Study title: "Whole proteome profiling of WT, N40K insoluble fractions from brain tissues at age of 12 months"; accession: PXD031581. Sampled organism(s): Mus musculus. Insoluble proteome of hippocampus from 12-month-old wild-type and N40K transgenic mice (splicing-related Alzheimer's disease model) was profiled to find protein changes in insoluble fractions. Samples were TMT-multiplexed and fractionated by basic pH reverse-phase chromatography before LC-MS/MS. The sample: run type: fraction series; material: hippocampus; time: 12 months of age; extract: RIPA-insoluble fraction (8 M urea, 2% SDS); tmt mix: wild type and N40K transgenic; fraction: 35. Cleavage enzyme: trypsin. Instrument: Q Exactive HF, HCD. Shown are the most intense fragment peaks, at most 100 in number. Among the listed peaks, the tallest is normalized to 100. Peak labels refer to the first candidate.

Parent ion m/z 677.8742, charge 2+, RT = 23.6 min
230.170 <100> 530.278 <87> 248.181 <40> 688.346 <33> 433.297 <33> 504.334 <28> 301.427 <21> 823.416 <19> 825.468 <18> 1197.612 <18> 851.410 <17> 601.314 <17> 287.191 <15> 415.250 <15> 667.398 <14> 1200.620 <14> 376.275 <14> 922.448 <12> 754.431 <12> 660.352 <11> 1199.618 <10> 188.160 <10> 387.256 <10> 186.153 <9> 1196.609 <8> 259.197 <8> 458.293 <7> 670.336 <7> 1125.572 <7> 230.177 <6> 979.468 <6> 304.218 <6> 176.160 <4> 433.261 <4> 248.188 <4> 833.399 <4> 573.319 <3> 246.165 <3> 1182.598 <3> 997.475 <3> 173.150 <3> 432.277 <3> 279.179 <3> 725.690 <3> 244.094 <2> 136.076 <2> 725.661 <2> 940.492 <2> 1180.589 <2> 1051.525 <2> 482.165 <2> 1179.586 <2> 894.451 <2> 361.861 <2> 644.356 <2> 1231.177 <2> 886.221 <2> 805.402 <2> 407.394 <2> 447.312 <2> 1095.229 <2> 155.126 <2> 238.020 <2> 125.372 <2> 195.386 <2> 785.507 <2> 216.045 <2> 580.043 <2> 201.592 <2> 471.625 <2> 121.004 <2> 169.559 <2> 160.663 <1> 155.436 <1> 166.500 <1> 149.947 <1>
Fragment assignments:
136.08  imm. Y
230.17  whole tag
244.09  int QD
259.20  a1
287.19  b1
376.28  y1
387.26  a2
415.25  b2
433.30  y2
504.33  y3
530.28  b3
573.32  a4
601.31  b4
660.35  a5
667.40  y4
670.34  b5-H2O
688.35  b5
754.43  y5
823.42  a6
825.47  y6
833.40  b6-H2O
851.41  b6
894.45  a7
922.45  b7
940.49  y7
979.47  b8
1051.53  y8-NH3
Peptide: [+229.1629]-GQDASYAGK[+229.1629] (confidence 99%)
Elemental formula: C53[13C]8H97N13[15N]2O19
Calculated monoisotopic mass: 1353.7294 Da
Error: +3.3 ppm
Share of listed intensity explained: 68%
Cleavages seen: 8 of 8
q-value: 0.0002
Neutral mass: 1353.734 Da
Residues the ladder does not order: none